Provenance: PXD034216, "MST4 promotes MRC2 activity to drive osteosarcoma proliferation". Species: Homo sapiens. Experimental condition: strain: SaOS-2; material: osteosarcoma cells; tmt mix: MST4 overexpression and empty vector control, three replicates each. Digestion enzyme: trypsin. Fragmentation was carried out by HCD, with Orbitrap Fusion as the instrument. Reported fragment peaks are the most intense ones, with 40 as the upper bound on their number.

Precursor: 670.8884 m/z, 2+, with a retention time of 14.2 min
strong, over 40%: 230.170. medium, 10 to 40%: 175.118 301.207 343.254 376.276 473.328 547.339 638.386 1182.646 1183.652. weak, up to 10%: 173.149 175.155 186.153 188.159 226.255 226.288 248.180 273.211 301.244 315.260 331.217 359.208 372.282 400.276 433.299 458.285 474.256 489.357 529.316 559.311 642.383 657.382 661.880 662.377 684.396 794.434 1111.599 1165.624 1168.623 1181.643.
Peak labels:
- whole tag, 230.170
- y1, 376.276
- b1, 301.207
- y3, 547.339
- prec-17(2+), 662.377
- a1, 273.211
- b2, 400.276
- b3, 529.316
- y2, 433.299
- b4, 657.382
- y4, 684.396
- b5, 794.434
- a2, 372.282
- prec-18(2+), 661.880
Rank 1: [+229.1629]-AVEQHNGK[+229.1629]
Reliability: 0.99
Formula: C52[13C]8H99N15[15N]2O17 | Intensity explained: 51% | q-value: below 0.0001 | From protein: Thioredoxin domain-containing protein 17 (TXNDC17, Q9BRA2) | Taxon: Homo sapiens | Precursor neutral mass: 1339.762 Da